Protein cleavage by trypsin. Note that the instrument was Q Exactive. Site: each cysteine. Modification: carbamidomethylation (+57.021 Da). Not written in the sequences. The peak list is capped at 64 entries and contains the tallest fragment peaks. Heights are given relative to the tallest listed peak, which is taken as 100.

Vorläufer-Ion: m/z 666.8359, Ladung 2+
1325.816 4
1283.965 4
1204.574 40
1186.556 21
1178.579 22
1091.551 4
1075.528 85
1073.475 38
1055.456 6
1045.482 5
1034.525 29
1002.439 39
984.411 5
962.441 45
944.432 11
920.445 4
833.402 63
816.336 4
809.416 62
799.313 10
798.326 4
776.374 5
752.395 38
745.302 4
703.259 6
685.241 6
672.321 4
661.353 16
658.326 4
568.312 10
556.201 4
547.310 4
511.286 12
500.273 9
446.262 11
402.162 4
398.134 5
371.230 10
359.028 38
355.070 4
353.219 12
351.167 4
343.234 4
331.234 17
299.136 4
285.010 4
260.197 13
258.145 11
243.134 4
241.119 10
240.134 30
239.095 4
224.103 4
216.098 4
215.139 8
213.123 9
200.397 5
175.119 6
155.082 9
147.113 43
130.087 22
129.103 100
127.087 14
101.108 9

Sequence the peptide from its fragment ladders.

With a charge of 2+, the precursor at m/z 666.8359 amounts to 1331.657 Da as a neutral molecule.

Reading from the C-terminal end, the y series starts at water plus a proton (19.018):
y1 147.113: +128.095 = K
y2 260.197: +113.084 = L/I
y3 331.234: +71.037 = A
y4 446.262: +115.028 = D
y5 547.310: +101.048 = T
y6 661.353: +114.043 = N
y7 776.374: +115.021 = D
y8 833.402: +57.028 = G
y9 962.441: +129.039 = E
y10 1075.528: +113.087 = L/I
y11 1204.574: +129.046 = E
Final y -> MH+: 128.09 = K

Beginning at a proton (1.007), read the b ions from the N-terminus:
b2 258.145: +257.138 = a gap that may be E + K, or R + T (this step gives no order)
b3 371.230: +113.085 = L/I
b4 500.273: +129.043 = E
b6 672.321: +172.048 = a gap that may be D + G (this step gives no order)
b(n) 1002.439: +330.118 = a stretch of undetermined residues
b(n) 1073.475: +71.036 = A
b(n) 1186.556: +113.081 = L/I
The whole peptide (MH+ - H2O) lies 128.10 above the last b ion, matching K

The matching peptide is KELEGDNTDAIK; 1331.657 Da is its calculated mass. The ladders do not distinguish L from I.

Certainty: confident, 99%
Assignments: 101.108 a1; 129.103 y1-H2O; 130.087 y1-NH3; 147.113 y1; 215.139 int EL-CO; 216.098 int NT; 240.134 b2-H2O; 241.119 b2-NH3; 243.134 int EL; 258.145 b2; 260.197 y2; 331.234 y3; 343.234 a3; 353.219 b3-H2O; 371.230 b3; 402.162 int NTDA; 446.262 y4; 500.273 b4; 547.310 y5; 658.326 parent-NH3 2+; 661.353 y6; 672.321 b6; 776.374 y7; 833.402 y8; 944.432 y9-H2O; 962.441 y9; 1002.439 b9; 1045.482 a10; 1055.456 b10-H2O; 1073.475 b10; 1075.528 y10; 1186.556 b11; 1204.574 y11